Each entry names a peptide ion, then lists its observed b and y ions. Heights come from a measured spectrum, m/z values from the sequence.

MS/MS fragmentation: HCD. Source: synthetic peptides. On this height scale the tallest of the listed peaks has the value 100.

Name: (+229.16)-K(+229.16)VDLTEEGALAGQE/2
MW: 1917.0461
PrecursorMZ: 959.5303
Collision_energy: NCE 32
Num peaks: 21
276.119 4 y2
333.140 3 y3
404.178 3 y4
517.262 2 y5
587.428 5 b1
637.374 15 b7++
665.885 49 b8++
686.497 3 b2
701.403 100 b9++
757.945 45 b10++
793.464 21 b11++
801.523 11 b3
821.974 8 b12++
886.004 5 b13++
914.608 3 b4
1015.655 3 b5
1144.698 4 b6
1273.740 4 b7
1330.762 3 b8
1401.799 6 b9
1514.883 2 b10

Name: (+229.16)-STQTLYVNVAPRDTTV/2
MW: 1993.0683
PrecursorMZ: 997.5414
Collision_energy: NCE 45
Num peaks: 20
118.086 1 y1
219.134 7 y2
317.202 79 b1
418.250 49 b2
435.209 14 y4
546.308 77 b3
591.310 6 y5
647.356 100 b4
688.362 21 y6
759.400 12 y7
760.440 84 b5
858.468 4 y8
923.504 46 b6
972.511 9 y9
1022.572 10 b7
1071.579 4 y10
1136.615 12 b8
1234.643 5 y11
1235.683 4 b9
1347.727 4 y12

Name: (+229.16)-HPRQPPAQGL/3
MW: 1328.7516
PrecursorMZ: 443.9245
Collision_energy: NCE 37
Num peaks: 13
132.102 76 y1
184.118 4 b1++
189.123 50 y2
310.695 25 b3++
367.229 48 b1
374.724 91 b4++
423.251 36 b5++
471.777 34 b6++
507.296 100 b7++
571.325 44 b8++
599.836 13 b9++
620.383 14 b3
748.442 10 b4

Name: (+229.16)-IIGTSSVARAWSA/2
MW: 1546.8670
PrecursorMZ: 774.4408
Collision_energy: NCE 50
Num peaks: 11
177.087 6 y2
343.254 100 b1
456.338 31 b2
513.360 27 b3
590.305 6 y5
614.407 23 b4
701.440 20 b5
788.472 26 b6
887.540 7 b7
958.577 5 b8
1092.543 5 y11

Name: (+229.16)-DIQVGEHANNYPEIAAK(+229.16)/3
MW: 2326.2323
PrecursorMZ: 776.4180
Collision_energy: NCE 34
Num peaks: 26
345.197 40 b1
376.276 66 y1
429.268 5 y6++
447.313 65 y2
458.281 24 b2
504.769 100 b7++
518.350 78 y3
540.288 38 b8++
586.340 56 b3
597.309 40 b9++
631.434 30 y4
654.331 33 b10++
685.408 25 b4
735.862 11 b11++
742.430 27 b5
760.477 12 y5
784.389 1 b12++
857.529 73 y6
871.472 64 b6
1008.531 6 b7
1020.593 6 y7
1079.568 2 b8
1134.636 2 y8
1193.611 1 b9
1248.679 2 y9
1307.654 2 b10

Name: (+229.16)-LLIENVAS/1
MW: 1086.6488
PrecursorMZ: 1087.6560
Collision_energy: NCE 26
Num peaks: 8
343.254 14 b1
456.338 32 b2
569.422 42 b3
698.465 44 b4
745.409 1 y7
812.508 61 b5
911.576 100 b6
982.613 63 b7

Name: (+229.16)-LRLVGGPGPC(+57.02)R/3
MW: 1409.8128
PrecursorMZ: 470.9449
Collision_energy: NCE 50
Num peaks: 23
175.119 100 y1
216.605 6 y3++
250.181 57 b2++
293.642 6 y5++
306.723 6 b3++
335.150 11 y2
343.254 70 b1
356.258 4 b4++
384.768 13 b5++
413.279 61 b6++
432.202 22 y3
461.805 22 b7++
489.224 54 y4
490.316 17 b8++
499.355 7 b2
586.277 15 y5
612.439 2 b3
643.298 9 y6
700.320 33 y7
768.529 7 b5
799.388 13 y8
825.551 24 b6
912.472 7 y9